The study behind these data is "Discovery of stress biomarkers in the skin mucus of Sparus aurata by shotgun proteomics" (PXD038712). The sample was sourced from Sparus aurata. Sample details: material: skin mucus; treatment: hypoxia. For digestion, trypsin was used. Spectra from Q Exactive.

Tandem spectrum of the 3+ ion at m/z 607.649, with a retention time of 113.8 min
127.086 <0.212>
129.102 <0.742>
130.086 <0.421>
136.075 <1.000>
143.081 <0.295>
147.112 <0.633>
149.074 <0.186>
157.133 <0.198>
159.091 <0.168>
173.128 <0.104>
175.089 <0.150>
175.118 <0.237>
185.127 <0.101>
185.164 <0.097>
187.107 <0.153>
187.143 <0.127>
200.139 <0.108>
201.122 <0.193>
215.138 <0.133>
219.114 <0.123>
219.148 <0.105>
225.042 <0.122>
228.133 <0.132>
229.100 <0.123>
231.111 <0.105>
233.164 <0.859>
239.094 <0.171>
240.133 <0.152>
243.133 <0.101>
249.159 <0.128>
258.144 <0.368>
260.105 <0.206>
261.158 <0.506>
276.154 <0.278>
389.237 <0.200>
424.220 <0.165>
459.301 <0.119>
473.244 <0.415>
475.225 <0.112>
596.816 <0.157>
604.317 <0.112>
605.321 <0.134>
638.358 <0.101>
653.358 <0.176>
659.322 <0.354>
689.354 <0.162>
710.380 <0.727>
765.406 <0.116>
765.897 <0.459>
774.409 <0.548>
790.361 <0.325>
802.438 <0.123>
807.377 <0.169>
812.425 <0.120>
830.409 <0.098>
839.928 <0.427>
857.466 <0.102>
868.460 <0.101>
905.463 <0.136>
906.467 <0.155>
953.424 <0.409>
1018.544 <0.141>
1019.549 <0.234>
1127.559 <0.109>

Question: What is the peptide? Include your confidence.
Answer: AAMQNLNDRLAAYLEK (secure)

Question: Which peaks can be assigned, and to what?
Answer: y1-18 (129.102) | y1-17 (130.086) | Imm-Y (136.075) | b2 (143.081) | y1 (147.112) | y2-18 (258.144) | y2 (276.154) | y3 (389.237) | y10^2 (596.816) | y5-18 (605.321) | y11^2 (653.358) | y12^2 (710.380) | y13-18^2 (765.406) | y13-17^2 (765.897) | y13^2 (774.409) | y14^2 (839.928) | b10 (1127.559)

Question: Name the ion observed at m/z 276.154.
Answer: The peak at m/z 276.154 is assigned to y2, which represents the last 2 residues (EK), charge 1+.

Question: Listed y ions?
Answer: y1, y2, y3, y10, y11, y12, y13 and y14.

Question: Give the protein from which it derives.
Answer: Keratin, type I cytoskeletal 13-like (LOC115575999, A0A671WD04), residues 76 to 91.